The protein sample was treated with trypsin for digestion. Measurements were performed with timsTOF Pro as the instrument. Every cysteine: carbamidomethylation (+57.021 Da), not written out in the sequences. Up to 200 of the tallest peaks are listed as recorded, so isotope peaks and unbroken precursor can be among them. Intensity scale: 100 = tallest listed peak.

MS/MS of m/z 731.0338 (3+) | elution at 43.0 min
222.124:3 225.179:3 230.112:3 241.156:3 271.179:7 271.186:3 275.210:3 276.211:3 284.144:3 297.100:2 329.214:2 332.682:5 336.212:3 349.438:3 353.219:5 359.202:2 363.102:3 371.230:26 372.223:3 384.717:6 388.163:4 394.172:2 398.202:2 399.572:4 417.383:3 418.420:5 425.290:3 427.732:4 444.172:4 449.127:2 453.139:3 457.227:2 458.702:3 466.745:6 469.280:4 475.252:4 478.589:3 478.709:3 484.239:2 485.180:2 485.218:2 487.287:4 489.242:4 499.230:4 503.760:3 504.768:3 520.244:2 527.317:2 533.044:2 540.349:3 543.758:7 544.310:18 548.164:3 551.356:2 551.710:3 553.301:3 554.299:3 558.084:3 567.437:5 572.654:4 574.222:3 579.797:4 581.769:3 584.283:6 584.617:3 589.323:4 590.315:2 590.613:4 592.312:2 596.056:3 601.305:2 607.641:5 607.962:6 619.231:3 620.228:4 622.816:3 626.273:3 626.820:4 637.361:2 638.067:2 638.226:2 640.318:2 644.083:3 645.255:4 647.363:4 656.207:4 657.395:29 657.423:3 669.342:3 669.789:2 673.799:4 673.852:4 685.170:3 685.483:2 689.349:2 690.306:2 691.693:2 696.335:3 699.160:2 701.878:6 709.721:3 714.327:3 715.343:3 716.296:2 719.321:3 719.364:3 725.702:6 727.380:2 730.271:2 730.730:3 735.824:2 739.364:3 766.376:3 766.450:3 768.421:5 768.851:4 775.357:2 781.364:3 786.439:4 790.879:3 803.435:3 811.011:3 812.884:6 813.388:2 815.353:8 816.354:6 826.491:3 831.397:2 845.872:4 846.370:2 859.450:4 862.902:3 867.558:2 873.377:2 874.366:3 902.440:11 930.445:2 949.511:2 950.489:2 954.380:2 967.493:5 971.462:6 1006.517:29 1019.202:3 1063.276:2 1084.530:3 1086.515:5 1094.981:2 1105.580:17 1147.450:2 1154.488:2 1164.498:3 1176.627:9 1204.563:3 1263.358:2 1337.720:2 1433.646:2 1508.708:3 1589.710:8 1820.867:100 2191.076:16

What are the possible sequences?
#1 EKIPVCQCAVGYELGPDKK (almost certain, 99%)

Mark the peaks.
275.210 → y2
353.219 → b3-H2O
371.230 → b3
372.223 → y3-H2O
384.717 → y7-H2O 2+
398.202 → internal GPDK
449.127 → internal CQC
466.745 → y8-NH3 2+
469.280 → y4-H2O
475.252 → y8 2+
485.218 → internal PVCQ
487.287 → y4
499.230 → b8-H2O 2+
503.760 → y9 2+
543.758 → b9 2+
544.310 → y5
553.301 → y10 2+
584.283 → b10-H2O 2+
657.395 → y6
727.380 → b6
768.421 → y7-H2O
786.439 → y7
812.884 → y14 2+
813.388 → y14 2+ isotope
902.440 → y16-NH3 2+
949.511 → y8
967.493 → y17 2+
1006.517 → y9
1086.515 → b9
1105.580 → y10
1176.627 → y11
1820.867 → y16